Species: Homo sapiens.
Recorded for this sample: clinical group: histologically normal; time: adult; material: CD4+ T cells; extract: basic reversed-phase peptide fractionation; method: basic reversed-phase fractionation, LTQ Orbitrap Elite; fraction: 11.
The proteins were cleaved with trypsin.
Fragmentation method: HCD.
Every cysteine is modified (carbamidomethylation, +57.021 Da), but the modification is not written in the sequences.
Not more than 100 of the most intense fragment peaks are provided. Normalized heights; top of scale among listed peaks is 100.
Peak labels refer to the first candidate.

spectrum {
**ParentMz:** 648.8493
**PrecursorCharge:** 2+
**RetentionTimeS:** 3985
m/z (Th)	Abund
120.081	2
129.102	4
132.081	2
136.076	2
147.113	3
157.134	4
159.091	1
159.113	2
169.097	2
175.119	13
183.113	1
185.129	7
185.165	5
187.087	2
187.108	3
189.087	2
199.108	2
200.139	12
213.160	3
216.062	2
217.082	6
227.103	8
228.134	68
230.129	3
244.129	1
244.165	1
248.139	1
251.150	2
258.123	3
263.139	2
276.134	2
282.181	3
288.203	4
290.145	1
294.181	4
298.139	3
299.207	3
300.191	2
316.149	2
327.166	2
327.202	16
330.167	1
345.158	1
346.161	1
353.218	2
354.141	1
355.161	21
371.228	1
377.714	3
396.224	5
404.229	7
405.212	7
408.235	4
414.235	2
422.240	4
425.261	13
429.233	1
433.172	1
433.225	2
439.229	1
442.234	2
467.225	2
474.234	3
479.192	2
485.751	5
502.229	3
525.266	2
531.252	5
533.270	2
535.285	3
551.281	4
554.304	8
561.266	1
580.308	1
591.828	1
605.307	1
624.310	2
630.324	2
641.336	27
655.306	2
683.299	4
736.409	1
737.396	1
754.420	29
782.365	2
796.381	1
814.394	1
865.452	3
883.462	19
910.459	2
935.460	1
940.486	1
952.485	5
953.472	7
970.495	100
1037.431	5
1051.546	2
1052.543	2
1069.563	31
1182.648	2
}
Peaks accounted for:
y1 175.119
y2 288.203
y3 425.261
y4 554.304
y5 641.336
y6 754.420
y6^2 377.714
y7 883.462
y7^2 442.234
y8 970.495
y8^2 485.751
y9 1069.563
y9^2 535.285
y10 1182.648
y10^2 591.828
b2 228.134
b3 327.202
b4 414.235
y3-NH3 408.235
y5-NH3 624.310
y6-H2O 736.409
y6-NH3 737.396
y7-H2O 865.452
y7-H2O^2 433.225
y8-H2O 952.485
y8-NH3 953.472
y9-H2O 1051.546
y9-NH3 1052.543
b4-H2O 396.224
b5-H2O 525.266
a2 200.139
a3 299.207
internal VS-CO 159.113
internal VS-H2O 169.097
internal LV-CO 185.165
internal VS 187.108
internal SE-CO 189.087
internal LV 213.160
internal SE 217.082
internal HL 251.150
internal LVS-H2O 282.181
internal VSE-H2O 298.139
internal LVS 300.191
internal VSE 316.149
internal SEL 330.167
internal SEH 354.141
internal LVSE 429.233
internal LSEH 467.225
ID: [Carbamyl]-ALVSELSEHLR, probability 99%
Modified residues: carbamylation on the N-terminus; Chemical formula: C55H93N17O19; Error: +0.5 ppm; Share of listed intensity explained: 74%; Backbone bonds with an ion: 10 of 10; Protein: F-BAR and double SH3 domains protein 1 (FCHSD1, Q86WN1); Position in protein: 236-246; Measured neutral mass: 1295.684 Da